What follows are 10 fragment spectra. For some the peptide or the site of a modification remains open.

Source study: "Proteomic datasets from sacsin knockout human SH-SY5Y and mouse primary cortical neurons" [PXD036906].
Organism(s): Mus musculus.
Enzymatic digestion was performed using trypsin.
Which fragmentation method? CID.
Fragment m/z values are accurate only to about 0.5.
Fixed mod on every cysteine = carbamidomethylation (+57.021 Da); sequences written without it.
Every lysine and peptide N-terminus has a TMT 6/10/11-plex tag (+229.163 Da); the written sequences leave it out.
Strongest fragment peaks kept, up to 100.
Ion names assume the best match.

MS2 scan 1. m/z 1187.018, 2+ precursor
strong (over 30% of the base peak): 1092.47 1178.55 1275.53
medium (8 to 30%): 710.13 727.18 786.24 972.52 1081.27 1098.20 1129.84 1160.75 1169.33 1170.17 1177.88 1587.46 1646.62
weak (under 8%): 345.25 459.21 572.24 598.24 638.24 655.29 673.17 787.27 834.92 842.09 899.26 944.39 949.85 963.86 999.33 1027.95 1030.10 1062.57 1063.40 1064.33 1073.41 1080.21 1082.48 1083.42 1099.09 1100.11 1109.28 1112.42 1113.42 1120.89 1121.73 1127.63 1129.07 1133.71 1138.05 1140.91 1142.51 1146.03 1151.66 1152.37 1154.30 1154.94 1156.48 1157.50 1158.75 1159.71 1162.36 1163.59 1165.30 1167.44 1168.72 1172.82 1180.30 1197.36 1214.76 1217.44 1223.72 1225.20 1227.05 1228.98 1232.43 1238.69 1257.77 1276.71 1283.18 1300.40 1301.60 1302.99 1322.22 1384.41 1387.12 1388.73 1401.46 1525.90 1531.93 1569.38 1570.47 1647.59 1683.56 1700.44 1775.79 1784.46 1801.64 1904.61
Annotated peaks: y6 (598.24), y7 (727.18), y8 (842.09), y10 (1098.20), y12 (1300.40), y13 (1401.46), y14 (1587.46), y15 (1700.44), y16 (1801.64), b1 (345.25), b2 (459.21), b3 (572.24), b4 (673.17), b5 (786.24), b6 (972.52), b7 (1073.41), b8 (1160.75), b9 (1275.53), b12 (1646.62), b13 (1775.79), y7-17 (710.13), y10-18 (1080.21), y10-17 (1081.27), y13-17 (1384.41), y14-18 (1569.38), y14-17 (1570.47), y15-17 (1683.56), b4-18 (655.29), b8-18 (1142.51), a6 (944.39), prec-18^2 (1177.88), b5 iso1 (787.27), y10 iso1 (1099.09), b9 iso1 (1276.71), b12 iso1 (1647.59)
Peptide: DNLTLWTSDQQDEEAGEGN + a sodium ion in place of a proton (+21.982 Da) (site open)
Confidence: 0.90
Runners-up: -
Species: Mus musculus; Observed mass: 2372.021 Da

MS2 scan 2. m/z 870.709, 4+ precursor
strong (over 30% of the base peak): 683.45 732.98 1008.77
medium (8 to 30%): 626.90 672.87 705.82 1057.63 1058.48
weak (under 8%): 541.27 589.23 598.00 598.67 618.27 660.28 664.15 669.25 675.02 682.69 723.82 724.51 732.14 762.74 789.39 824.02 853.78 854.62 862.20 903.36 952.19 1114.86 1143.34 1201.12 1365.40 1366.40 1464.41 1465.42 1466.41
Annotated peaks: y12^2 (789.39), y14^2 (903.36), y16^2 (1008.77), y16^3 (672.87), y17^2 (1058.48), y17^3 (705.82), y19^2 (1143.34), y20^2 (1201.12), y24^2 (1465.42), b4 (664.15), b9^2 (626.90), b10^2 (683.45), b11 (1464.41), b11^2 (732.98)
Peptide: YASICQQN[Deamidated]GIVPIVEPEILPDGDHDLK
Confidence: 0.75
Runners-up: YASICQ[Deamidated]QNGIVPIVEPEILPDGDHDLK (confidence 0.05); YASICQQ[Deamidated]NGIVPIVEPEILPDGDHDLK (confidence 0.05)
Observed mass: 3478.807 Da

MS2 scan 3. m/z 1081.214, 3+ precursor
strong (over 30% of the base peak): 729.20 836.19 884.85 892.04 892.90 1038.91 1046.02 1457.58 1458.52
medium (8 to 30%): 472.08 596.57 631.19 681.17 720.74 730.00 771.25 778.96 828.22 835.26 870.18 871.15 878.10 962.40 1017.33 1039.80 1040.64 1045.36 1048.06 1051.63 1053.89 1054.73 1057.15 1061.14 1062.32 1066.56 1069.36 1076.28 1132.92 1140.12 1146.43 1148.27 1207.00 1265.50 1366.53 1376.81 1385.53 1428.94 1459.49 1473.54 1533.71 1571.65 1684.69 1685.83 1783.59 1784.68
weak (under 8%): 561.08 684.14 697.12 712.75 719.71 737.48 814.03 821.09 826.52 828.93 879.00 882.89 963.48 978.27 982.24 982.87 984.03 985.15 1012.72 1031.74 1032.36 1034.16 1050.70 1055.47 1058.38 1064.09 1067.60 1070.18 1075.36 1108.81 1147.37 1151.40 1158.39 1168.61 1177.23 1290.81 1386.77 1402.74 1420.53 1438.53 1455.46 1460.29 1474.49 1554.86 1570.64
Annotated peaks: nothing assigned
Peptide: no confident match
Observed mass: 3240.620 Da

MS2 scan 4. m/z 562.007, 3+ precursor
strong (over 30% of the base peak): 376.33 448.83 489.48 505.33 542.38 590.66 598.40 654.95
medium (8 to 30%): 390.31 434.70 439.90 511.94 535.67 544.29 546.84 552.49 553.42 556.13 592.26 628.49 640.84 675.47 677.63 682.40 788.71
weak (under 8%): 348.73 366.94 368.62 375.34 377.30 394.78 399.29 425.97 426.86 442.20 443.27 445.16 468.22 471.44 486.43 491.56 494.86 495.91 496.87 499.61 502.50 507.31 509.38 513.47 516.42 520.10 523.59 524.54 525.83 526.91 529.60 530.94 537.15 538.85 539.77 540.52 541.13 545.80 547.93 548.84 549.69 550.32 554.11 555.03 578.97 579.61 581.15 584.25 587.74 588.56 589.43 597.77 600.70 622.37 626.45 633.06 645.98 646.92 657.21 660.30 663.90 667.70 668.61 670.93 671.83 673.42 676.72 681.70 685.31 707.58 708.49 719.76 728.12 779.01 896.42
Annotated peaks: y1 (376.33), y2 (489.48), y4 (675.47), y5 (788.71), y8^2 (552.49), y10^2 (677.63), b6^2 (448.83), b7^2 (505.33), b9^2 (598.40), b10^2 (654.95), y3-18 (542.38), b5-18^2 (390.31), b6-18^2 (439.90), prec-18^3 (556.13), y1 iso1 (377.30)
Peptide: THIDTVIN[Deamidated]ALK
Confidence: 0.95
Runners-up: -
PTMs: deamidation on N8; Molecular formula: C70[13C]8H132N16[15N]2O22; Bond coverage: 6 of 10; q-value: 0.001; Species: Mus musculus; Observed mass: 1682.999 Da

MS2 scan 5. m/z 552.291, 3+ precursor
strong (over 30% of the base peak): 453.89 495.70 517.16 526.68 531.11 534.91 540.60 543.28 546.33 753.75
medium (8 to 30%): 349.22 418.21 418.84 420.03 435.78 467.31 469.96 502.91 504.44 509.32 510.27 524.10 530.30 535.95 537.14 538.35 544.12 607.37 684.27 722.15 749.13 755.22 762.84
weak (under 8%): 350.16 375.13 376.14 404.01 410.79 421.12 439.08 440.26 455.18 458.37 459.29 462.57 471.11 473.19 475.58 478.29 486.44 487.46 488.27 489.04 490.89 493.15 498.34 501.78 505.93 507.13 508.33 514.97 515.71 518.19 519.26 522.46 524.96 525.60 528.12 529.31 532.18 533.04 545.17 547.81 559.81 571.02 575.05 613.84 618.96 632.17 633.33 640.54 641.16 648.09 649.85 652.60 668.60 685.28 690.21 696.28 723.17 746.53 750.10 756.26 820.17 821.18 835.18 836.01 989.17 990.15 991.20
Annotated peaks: y3 (375.13), b6^2 (453.89), b7^2 (504.44), b11^2 (762.84), prec-18^3 (546.33)
Peptide: YESIIATLCENL
Confidence: 0.70
Runners-up: -
Observed mass: 1653.851 Da

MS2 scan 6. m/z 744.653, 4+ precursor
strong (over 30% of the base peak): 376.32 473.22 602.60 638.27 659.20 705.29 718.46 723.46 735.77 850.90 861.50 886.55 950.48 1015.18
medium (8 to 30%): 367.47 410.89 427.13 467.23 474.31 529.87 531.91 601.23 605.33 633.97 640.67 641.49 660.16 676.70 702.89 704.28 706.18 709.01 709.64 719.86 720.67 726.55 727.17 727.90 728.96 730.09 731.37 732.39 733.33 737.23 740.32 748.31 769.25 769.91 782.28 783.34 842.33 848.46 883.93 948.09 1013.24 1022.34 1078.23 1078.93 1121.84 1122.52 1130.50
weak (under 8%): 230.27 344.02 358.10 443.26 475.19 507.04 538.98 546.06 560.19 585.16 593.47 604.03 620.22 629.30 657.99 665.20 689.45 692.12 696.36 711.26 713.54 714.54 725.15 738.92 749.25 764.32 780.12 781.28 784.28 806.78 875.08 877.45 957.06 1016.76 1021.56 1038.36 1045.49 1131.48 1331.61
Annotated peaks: y1 (376.32), y2^2 (367.47), y3^2 (410.89), y5^2 (531.91), y10^2 (850.90), y11^2 (886.55), y12^2 (950.48), b3 (560.19), b4 (659.20), b6 (861.50), b10^2 (638.27), b11^2 (719.86), b13^2 (848.46), b14^2 (883.93), b16^2 (1022.34), b17^2 (1078.93), b18^2 (1122.52), b14-18^2 (875.08), b16-18^2 (1013.24), prec-18^4 (740.32), b4 iso1 (660.16)
Peptide: QTTVSN[Deamidated]SQQAYQEAFEISKK
Confidence: 0.75
Runners-up: Q[Deamidated]TTVSNSQQAYQEAFEISKK (confidence 0.15); QTTVSNSQ[Deamidated]QAYQEAFEISKK (confidence 0.10)
Species: Mus musculus; Observed mass: 2974.583 Da

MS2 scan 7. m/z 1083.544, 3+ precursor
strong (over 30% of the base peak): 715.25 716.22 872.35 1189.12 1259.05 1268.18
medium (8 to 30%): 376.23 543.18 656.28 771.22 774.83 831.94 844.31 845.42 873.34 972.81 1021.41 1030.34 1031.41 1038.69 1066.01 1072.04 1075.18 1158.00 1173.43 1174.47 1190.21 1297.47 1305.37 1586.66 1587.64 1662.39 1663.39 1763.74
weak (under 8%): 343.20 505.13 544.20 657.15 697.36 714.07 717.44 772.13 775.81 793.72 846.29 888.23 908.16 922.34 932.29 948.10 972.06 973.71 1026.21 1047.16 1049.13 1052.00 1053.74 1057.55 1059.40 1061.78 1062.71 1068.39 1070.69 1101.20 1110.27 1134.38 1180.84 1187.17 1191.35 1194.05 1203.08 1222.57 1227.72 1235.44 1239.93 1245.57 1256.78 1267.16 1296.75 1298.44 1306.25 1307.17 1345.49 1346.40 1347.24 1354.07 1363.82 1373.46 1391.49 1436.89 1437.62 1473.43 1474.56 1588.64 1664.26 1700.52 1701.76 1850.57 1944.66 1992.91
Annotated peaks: y1 (376.23), y2 (505.13), y4 (715.25), y5 (844.31), y6 (1030.34), y8 (1305.37), y10^2 (774.83), y11 (1662.39), y11^2 (831.94), y12^2 (888.23), y15^2 (1038.69), y18^2 (1189.12), y20^2 (1297.47), b3 (543.18), b4 (656.28), b5 (771.22), b6 (872.35), b9 (1173.43), b11 (1345.49), b12 (1473.43), b13 (1586.66), b13^2 (793.72), b16^2 (972.81), b17-17^2 or b17-18^2 (1021.41), b20-18^2 or b20-17^2 (1259.05), b3 iso1 (544.20), b4 iso1 (657.15), y4 iso1 (716.22), b5 iso1 (772.13), y5 iso1 (845.42), b6 iso1 (873.34), y6 iso1 (1031.41), b9 iso1 (1174.47), y8 iso1 (1306.25)
Peptide: LTVIDTPGFGDQINNEN[Deamidated]CWEPIEK
Confidence: 0.80
Runners-up: LTVIDTPGFGDQINN[Deamidated]ENCWEPIEK (confidence 0.10); LTVIDTPGFGDQIN[Deamidated]NENCWEPIEK (confidence 0.10)
Species: Mus musculus; Observed mass: 3247.610 Da

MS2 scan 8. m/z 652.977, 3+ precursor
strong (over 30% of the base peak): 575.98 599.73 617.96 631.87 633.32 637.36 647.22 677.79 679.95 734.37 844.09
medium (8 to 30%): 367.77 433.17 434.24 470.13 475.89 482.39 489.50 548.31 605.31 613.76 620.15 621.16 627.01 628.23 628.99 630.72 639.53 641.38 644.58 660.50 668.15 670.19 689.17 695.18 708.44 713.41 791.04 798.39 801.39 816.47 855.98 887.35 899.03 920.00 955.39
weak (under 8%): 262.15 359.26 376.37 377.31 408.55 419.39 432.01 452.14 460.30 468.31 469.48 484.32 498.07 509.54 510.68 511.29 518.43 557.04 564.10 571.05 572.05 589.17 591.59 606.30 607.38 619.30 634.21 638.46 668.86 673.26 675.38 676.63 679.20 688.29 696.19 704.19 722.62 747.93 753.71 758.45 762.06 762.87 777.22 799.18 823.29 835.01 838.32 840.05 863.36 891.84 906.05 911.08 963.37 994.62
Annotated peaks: y2 (262.15), y7 (695.18), y8 (823.29), y12^2 (599.73), y13^2 (628.23), b4 (605.31), b7 (816.47), b8 (963.37), b11^2 (631.87), b12^2 (660.50), b13^2 (689.17), y6-17 (621.16), b7-18 (798.39), b13-18^2 (679.95), y17^2 or b15^2 (791.04), prec-18^3 (647.22), b4 iso1 (606.30), y7 iso1 (696.19)
Peptide: FGGNPGGFGNQGGFGN[Deamidated]SR
Confidence: 0.30
Runners-up: FGGNPGGFGNQ[Deamidated]GGFGNSR (confidence 0.20); FGGNPGGFGN[Deamidated]QGGFGNSR (confidence 0.15)
Observed mass: 1955.909 Da

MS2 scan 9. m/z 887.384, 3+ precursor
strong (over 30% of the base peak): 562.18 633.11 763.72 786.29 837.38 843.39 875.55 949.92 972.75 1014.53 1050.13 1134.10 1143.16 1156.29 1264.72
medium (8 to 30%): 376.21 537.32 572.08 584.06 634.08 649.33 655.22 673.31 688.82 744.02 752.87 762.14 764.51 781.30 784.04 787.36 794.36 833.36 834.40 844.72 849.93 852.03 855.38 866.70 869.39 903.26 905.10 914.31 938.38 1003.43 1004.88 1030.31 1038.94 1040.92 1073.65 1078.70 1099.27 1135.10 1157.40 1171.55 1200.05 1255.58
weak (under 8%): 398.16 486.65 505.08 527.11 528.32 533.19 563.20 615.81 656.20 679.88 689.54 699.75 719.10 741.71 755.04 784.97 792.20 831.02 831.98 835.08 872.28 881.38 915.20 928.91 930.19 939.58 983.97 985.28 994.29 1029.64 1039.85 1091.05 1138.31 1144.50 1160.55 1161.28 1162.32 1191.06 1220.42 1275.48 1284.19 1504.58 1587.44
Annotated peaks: y4 (376.21), y5 (505.08), y6 (562.18), y7 (633.11), y8 (762.14), y9 (833.36), y11 (1099.27), y12 (1156.29), y13 (1284.19), y16 (1587.44), b3 (572.08), b4 (673.31), b5 (786.29), b7 (1073.65), b7^2 (537.32), b8 (1160.55), b9 (1275.48), b11 (1504.58), b11^2 (752.87), b12^2 (781.30), b14^2 (914.31), b15^2 (949.92), b16^2 (1014.53), b17^2 (1050.13), b18^2 (1078.70), b19^2 (1143.16), b20^2 (1171.55), b21^2 (1200.05), b22^2 (1264.72), y12-18 (1138.31), b4-18 (655.22), b17-18^2 (1040.92), b19-18^2 (1134.10), b21-18^2 (1191.06), b22-18^2 (1255.58), y6 iso1 (563.20), y7 iso1 (634.08), b5 iso1 (787.36), y12 iso1 (1157.40)
Peptide: DNLTLWTSDTQGDEAEAGEGGEN plus a sodium ion in place of a proton (+21.982 Da), site not determined
Confidence: 0.90
Runners-up: -
Species: Mus musculus; Observed mass: 2659.130 Da

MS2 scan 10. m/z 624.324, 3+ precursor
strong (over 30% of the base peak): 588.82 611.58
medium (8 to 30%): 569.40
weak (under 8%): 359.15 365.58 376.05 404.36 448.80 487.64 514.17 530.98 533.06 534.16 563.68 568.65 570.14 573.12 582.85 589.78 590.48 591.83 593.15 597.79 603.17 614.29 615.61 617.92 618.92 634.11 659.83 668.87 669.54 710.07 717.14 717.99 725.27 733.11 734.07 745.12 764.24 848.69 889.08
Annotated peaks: y5 (634.11), b7^2 (487.64), y9^2 or b8^2 (569.40)
Peptide: YADGPQLYVTEQTR via the M+1 peak
Confidence: 0.75
Runners-up: -
Observed mass: 1869.950 Da (M+1 peak)